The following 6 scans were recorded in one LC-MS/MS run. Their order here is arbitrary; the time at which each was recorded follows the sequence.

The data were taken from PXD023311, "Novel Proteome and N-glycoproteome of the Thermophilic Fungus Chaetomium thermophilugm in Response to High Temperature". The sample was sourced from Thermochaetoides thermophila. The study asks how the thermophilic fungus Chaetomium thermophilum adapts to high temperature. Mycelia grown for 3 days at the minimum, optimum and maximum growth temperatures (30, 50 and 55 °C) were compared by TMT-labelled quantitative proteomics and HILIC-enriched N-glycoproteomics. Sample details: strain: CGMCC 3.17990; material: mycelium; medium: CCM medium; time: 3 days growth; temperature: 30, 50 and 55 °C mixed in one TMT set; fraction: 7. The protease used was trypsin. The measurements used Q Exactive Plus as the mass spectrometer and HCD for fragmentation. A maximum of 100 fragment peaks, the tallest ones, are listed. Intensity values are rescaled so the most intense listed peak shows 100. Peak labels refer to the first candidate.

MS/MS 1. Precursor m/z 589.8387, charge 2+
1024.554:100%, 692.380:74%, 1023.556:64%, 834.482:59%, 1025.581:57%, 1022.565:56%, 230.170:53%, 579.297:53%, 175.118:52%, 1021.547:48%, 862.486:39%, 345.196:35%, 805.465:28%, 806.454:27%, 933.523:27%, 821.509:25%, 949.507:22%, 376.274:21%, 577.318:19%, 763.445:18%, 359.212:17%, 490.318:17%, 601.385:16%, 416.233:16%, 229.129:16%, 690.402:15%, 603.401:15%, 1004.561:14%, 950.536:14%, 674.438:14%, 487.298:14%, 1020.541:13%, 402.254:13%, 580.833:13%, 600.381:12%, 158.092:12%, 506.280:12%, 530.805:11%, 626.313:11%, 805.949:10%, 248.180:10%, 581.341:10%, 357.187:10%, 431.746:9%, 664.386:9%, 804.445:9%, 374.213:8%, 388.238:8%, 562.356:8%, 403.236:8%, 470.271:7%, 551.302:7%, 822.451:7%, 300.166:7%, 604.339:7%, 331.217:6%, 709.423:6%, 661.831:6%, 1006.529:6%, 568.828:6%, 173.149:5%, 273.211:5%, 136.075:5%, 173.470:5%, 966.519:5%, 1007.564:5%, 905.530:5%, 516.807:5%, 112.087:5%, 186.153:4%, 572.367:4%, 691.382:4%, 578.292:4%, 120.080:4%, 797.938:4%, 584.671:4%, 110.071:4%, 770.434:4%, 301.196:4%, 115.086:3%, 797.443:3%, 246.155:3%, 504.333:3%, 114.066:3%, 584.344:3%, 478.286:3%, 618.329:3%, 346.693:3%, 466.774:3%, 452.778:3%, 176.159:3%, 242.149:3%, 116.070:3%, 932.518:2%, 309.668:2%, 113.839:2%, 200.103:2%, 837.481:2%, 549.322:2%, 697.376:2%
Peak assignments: 175.118: y1 +R; 246.155: y2 +A; 374.213: y4 +GA; 487.298: y5 +L; 600.381: y6 +I; 763.445: y7 +Y; 834.482: y8 +A; 345.196: b1 +[+229.1629]-D; 416.233: b2 +A; 579.297: b3 +Y; 692.380: b4 +I; 805.465: b5 +L; 862.486: b6 +G; 933.523: b7 +A; 1004.561: b8 +A; 158.092: y1-NH3; 229.129: y2-NH3; 300.166: y3-NH3; 357.187: y4-NH3; 470.271: y5-NH3; 388.238: a2; 551.302: a3; 664.386: a4; 905.530: a7; 580.833: prec-H2O++; 200.103: int. GAA; 242.149: int. LGA; 112.087: R-NH3 immonium; 136.075: Y immonium; 230.170: tag ion
Best candidate: [+229.1629]-DAYILGAAR
Est. probability: 99%
Retention time: 19.6 min

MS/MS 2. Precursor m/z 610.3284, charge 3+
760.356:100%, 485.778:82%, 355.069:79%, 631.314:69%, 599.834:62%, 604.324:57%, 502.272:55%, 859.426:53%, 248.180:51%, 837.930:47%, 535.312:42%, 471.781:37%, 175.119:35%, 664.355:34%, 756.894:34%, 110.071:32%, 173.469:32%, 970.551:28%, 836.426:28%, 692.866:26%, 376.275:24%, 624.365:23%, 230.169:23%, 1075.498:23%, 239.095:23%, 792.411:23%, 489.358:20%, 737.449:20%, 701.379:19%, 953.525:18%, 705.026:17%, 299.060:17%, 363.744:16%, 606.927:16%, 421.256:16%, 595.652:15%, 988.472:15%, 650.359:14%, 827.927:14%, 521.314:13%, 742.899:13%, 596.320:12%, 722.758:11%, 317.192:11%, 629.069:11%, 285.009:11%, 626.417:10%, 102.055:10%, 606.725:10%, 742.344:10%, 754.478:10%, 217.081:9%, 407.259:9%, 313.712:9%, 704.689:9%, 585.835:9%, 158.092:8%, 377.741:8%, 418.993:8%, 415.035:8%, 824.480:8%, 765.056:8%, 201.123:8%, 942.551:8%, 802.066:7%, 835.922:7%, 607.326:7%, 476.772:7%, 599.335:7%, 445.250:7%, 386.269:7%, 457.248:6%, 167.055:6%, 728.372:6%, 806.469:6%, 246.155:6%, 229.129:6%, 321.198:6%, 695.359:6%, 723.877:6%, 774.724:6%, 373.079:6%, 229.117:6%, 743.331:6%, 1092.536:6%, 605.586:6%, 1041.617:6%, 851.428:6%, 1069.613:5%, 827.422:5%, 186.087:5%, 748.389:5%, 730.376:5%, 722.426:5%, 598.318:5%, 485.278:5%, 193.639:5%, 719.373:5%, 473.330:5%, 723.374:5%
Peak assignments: 175.119: y1 +R; 246.155: y2 +A; 317.192: y3 +A; 445.250: y4 +Q; 502.272: y5 +G; 631.314: y6 +E; 760.356: y7 +E; 859.426: y8 +V; 988.472: y9 +E; 1075.498: y10 +S; 386.269: b1 +[+229.1629]-R; 193.639: b1++; 321.198: b4++ +PTG; 754.478: b5 +L; 377.741: b5++; 421.256: b6++ +S; 970.551: b7 +E; 485.778: b7++; 1069.613: b8 +V; 535.312: b8++; 599.834: b9++ +E; 664.355: b10++ +E; 692.866: b11++ +G; 756.894: b12++ +Q; 792.411: b13++ +A; 827.927: b14++ +A; 158.092: y1-NH3; 229.129: y2-NH3; 742.344: y7-H2O; 743.331: y7-NH3; 624.365: b4-NH3; 737.449: b5-NH3; 824.480: b6-NH3; 953.525: b7-NH3; 476.772: b7-H2O++; 942.551: a7; 1041.617: a8; 604.324: prec-H2O+++; 186.087: int. GQ; 201.123: int. LS; 217.081: int. SE; 229.117: int. EV; 102.055: E immonium; 230.169: tag ion
Best candidate: [+229.1629]-RPTGLSEVEEGQAAR
Est. probability: 99%
Retention time: 11.9 min

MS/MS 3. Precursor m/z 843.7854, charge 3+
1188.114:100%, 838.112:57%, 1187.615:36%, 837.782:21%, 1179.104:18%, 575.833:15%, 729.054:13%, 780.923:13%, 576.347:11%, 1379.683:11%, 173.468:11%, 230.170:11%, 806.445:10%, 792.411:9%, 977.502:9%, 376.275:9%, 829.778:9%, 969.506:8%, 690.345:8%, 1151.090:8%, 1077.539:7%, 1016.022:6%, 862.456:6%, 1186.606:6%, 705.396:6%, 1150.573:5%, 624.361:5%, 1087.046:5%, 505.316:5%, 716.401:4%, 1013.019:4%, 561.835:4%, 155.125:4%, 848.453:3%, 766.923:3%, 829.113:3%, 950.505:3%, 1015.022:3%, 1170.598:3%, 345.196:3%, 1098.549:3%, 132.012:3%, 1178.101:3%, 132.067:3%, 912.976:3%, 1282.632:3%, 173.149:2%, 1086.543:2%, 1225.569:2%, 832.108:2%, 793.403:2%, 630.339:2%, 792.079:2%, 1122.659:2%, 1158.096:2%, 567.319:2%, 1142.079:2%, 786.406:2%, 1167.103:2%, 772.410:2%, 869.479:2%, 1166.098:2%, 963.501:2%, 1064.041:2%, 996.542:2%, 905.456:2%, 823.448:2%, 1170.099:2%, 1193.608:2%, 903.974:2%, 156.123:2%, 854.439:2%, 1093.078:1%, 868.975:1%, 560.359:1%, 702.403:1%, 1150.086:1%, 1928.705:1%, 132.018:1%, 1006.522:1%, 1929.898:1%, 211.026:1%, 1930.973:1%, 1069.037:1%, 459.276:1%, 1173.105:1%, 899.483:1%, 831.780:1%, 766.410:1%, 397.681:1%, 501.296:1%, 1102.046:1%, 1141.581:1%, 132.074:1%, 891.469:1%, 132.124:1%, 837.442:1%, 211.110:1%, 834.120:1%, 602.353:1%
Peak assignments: 376.275: y1 +K[+229.1629]; 505.316: y2 +E; 705.396: y4 +EA; 806.445: y5 +T; 969.506: y6 +Y; 1098.549: y7 +E; 1282.632: y9 +PS; 1379.683: y10 +P; 690.345: y10++; 868.975: y11++ +K[+229.1629]; 950.505: y12++ +Y; 1015.022: y13++ +E; 1093.078: y14++ +R; 729.054: y14+++; 345.196: b1 +[+229.1629]-D; 501.296: b2 +R; 630.339: b3 +E; 793.403: b4 +Y; 575.833: b5++ +K[+229.1629]; 624.361: b6++ +P; 716.401: b8++ +PS; 780.923: b9++ +E; 862.456: b10++ +Y; 912.976: b11++ +T; 977.502: b12++ +E; 1013.019: b13++ +A; 1077.539: b14++ +E; 1006.522: y13-NH3++; 567.319: b5-NH3++; 772.410: b9-NH3++; 903.974: b11-H2O++; 837.782: prec-H2O+++; 838.112: prec-NH3+++; 230.170: tag ion; 869.479: y11++ isotope
Best candidate: [+229.1629]-DREYK[+229.1629]PPSEYTEAEK[+229.1629]
Est. probability: 99%
Retention time: 13.2 min

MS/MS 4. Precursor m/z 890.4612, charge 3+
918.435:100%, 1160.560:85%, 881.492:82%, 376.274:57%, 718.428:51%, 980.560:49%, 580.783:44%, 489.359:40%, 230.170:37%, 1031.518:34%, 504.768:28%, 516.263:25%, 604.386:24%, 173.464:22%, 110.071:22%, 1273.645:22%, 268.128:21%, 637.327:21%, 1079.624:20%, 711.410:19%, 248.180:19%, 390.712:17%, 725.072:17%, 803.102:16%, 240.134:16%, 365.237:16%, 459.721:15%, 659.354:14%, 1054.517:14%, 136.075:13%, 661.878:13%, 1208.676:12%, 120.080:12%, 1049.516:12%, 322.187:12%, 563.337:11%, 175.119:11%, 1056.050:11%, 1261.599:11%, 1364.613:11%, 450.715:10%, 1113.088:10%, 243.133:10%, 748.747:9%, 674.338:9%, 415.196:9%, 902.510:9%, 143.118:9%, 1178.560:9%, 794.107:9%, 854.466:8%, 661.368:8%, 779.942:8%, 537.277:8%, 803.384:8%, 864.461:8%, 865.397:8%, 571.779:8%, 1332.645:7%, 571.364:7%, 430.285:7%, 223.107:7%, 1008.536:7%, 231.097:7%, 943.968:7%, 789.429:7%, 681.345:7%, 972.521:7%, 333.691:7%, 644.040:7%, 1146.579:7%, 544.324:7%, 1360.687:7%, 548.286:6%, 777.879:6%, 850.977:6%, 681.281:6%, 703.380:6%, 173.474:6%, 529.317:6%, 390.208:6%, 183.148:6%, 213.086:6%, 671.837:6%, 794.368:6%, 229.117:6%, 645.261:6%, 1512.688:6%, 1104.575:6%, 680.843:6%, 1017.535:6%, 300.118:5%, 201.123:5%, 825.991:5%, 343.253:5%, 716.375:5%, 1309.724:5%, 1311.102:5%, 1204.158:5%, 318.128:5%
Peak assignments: 376.274: y1 +K[+229.1629]; 489.359: y2 +I; 604.386: y3 +D; 718.428: y4 +N; 881.492: y5 +Y; 980.560: y6 +V; 1079.624: y7 +V; 1208.676: y8 +E; 1309.724: y9 +T; 430.285: b2 +[+229.1629]-SI; 544.324: b3 +N; 659.354: b4 +D; 716.375: b5 +G; 918.435: b7 +SD; 1031.518: b8 +L; 1160.560: b9 +E; 1273.645: b10 +L; 1360.687: b11 +S; 864.461: y5-NH3; 201.123: int. LS; 213.086: int. TE-H2O; 229.117: int. DL; 231.097: int. TE; 243.133: int. LE; 300.118: int. STE-H2O; 318.128: int. STE; 136.075: Y immonium; 230.170: tag ion
Best candidate: [+229.1629]-SINDGSDLELSTEVVYNDIK[+229.1629]
Est. probability: 90%
Retention time: 31.7 min

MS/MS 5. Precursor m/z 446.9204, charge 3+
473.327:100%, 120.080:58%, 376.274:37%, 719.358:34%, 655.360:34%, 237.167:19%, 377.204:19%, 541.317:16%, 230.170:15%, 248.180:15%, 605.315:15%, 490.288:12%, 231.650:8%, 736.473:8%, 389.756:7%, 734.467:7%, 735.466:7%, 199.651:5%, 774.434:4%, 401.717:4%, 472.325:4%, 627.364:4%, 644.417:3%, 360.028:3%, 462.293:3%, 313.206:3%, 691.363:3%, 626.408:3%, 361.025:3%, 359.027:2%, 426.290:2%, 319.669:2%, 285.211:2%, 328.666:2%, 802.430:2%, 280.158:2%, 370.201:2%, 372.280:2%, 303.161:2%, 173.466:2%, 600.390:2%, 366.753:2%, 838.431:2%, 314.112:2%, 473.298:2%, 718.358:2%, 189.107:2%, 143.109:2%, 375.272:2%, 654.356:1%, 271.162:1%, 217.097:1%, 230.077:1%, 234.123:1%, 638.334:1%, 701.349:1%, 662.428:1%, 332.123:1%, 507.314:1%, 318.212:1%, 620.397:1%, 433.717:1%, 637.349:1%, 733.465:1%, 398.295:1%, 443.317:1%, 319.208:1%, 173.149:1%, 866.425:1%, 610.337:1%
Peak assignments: 376.274: y1 +K[+229.1629]; 473.327: y2 +P; 237.167: y2++; 620.397: y3 +F; 377.204: b1 +[+229.1629]-M[+15.9949]; 490.288: b2 +I; 605.315: b3 +D; 719.358: b4 +N; 866.425: b5 +F; 426.290: b2-CH4SO; 541.317: b3-CH4SO; 655.360: b4-CH4SO; 701.349: b4-H2O; 802.430: b5-CH4SO; 462.293: a2; 691.363: a4; 838.431: a5; 230.077: int. DN; 120.080: F immonium; 230.170: tag ion
Best candidate: [+229.1629]-M[+15.9949]IDNFPK[+229.1629]
Est. probability: 99%
Retention time: 18.9 min

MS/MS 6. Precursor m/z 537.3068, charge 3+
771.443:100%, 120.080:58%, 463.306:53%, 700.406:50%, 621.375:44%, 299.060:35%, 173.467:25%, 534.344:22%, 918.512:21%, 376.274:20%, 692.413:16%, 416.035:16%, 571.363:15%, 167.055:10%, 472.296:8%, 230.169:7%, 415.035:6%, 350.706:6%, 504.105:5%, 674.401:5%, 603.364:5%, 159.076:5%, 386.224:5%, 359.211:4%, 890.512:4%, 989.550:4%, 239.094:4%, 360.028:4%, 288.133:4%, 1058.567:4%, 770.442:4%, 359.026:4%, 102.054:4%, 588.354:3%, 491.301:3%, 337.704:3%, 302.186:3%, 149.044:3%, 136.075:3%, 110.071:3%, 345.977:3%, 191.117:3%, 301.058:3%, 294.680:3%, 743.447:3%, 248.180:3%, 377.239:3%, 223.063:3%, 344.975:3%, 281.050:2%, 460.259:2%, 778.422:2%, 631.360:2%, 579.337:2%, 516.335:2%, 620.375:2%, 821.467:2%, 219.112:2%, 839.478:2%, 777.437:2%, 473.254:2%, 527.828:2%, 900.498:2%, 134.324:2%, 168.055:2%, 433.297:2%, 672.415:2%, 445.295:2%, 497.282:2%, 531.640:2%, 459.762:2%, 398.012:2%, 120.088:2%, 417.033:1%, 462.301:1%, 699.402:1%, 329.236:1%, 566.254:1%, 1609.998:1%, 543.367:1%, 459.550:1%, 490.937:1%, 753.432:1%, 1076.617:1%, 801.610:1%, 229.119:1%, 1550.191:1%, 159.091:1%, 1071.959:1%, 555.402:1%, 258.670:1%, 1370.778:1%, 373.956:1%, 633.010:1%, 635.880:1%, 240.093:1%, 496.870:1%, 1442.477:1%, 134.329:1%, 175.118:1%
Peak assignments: 376.274: y1 +K[+229.1629]; 463.306: y2 +S; 534.344: y3 +A; 621.375: y4 +S; 692.413: y5 +A; 839.478: y6 +F; 359.211: b1 +[+229.1629]-E; 472.296: b2 +L; 571.363: b3 +V; 700.406: b4 +E; 771.443: b5 +A; 918.512: b6 +F; 989.550: b7 +A; 445.295: y2-H2O; 516.335: y3-H2O; 258.670: y3-H2O++; 603.364: y4-H2O; 302.186: y4-H2O++; 674.401: y5-H2O; 337.704: y5-H2O++; 821.467: y6-H2O; 753.432: b5-H2O; 900.498: b6-H2O; 1058.567: b8-H2O; 543.367: a3; 672.415: a4; 743.447: a5; 890.512: a6; 531.640: prec-NH3+++; 159.076: int. AS; 191.117: int. AF-CO; 219.112: int. AF; 229.119: int. VE; 102.054: E immonium; 120.080: F immonium; 230.169: tag ion
Best candidate: [+229.1629]-ELVEAFASASK[+229.1629]
Est. probability: 90%
Retention time: 27.9 min